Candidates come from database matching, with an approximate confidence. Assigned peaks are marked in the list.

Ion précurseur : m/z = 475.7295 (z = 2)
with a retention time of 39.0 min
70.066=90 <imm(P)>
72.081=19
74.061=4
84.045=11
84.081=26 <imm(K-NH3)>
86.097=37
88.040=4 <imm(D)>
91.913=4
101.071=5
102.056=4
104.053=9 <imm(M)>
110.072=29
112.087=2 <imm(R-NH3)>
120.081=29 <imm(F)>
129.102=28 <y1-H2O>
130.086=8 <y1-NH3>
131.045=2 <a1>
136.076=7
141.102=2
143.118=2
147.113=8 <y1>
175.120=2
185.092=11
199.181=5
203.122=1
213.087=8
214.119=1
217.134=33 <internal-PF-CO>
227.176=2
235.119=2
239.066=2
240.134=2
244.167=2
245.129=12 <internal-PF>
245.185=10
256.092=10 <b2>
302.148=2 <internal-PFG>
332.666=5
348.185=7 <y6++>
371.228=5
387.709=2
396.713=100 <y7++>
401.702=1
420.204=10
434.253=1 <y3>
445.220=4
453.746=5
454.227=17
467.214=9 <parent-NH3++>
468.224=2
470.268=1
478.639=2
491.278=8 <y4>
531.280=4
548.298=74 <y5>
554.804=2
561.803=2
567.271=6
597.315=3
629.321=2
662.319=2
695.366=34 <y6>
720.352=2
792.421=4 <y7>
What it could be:
* (+43.01)-DPFGGMRK	99%
Theoretical neutral mass: 949.4440 Da
Mass error: +0.5 ppm
Explained intensity: 67%
Bonds covered: 6 of 7
Protein: AT-rich interactive domain-containing protein 1B (ARID1B, Q8NFD5)
Species: Homo sapiens
Precursor neutral mass: 949.444 Da
Residues whose order the peaks leave open: M6-R7

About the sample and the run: The sample analysed here came from Homo sapiens. The sample: strain: U2OS; treatment: untreated; time: 0 h; extract: His10-SUMO-2 conjugate purification (denaturing). Proteins were proteolysed with trypsin. Frag. method: HCD.